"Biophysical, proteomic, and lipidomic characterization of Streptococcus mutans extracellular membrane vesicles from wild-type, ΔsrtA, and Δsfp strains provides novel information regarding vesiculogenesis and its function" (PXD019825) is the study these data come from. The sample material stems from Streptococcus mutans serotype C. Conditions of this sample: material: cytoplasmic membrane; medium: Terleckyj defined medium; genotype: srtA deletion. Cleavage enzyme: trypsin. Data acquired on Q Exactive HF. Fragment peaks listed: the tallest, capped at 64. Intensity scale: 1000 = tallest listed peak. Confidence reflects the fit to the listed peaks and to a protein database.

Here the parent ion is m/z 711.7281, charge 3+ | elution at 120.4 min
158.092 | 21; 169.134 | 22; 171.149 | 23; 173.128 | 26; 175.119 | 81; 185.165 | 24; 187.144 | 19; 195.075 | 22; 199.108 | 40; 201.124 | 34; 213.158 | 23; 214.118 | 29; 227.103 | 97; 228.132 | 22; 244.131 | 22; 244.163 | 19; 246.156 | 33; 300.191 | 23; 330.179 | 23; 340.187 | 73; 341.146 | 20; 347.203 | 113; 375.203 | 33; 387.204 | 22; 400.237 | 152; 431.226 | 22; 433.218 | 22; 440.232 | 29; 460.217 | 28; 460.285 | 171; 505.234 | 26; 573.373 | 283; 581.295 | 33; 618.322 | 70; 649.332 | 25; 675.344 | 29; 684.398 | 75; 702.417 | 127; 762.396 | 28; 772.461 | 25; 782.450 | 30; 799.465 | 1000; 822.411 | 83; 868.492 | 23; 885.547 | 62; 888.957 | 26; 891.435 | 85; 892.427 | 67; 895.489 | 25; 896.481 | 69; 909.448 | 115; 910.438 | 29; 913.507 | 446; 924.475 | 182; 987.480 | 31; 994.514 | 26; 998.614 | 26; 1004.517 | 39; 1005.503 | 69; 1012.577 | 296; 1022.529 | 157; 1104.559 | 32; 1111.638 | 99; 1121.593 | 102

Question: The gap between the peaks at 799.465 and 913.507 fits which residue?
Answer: Gap 114.042: asparagine (N), residue mass 114.043.

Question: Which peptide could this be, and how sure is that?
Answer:
- DKNFLGFSLVVNPELLTAR [firm]

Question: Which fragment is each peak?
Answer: 158.09 -> y1-NH3+, 173.13 -> internal SL-CO, 175.12 -> y1+, 185.17 -> internal LV-CO, 201.12 -> internal SL, 213.16 -> internal LV, 214.12 -> internal VN, 227.10 -> b2-NH3+, 244.13 -> b2+, 246.16 -> y2+, 300.19 -> internal SLV, 330.18 -> a3+, 340.19 -> internal PEL, 341.15 -> b3-NH3+, 347.20 -> y3+, 375.20 -> internal NFL, 400.24 -> y7++, 460.29 -> y4+, 505.23 -> b4+, 573.37 -> y5+, 618.32 -> b5+, 675.34 -> b6+, 684.40 -> y6-H2O+, 702.42 -> y6+, 782.45 -> y7-NH3+, 799.47 -> y7+, 822.41 -> b7+, 891.44 -> b8-H2O+, 892.43 -> b8-NH3+, 895.49 -> y8-H2O+, 896.48 -> y8-NH3+, 909.45 -> b8+, 913.51 -> y8+, 1004.52 -> b9-H2O+, 1005.50 -> b9-NH3+, 1012.58 -> y9+, 1022.53 -> b9+, 1104.56 -> b10-NH3+, 1111.64 -> y10+, 1121.59 -> b10+

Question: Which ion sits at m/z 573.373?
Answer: The peak at m/z 573.373 is assigned to y5+, which represents the last 5 residues (LLTAR), charge 1+.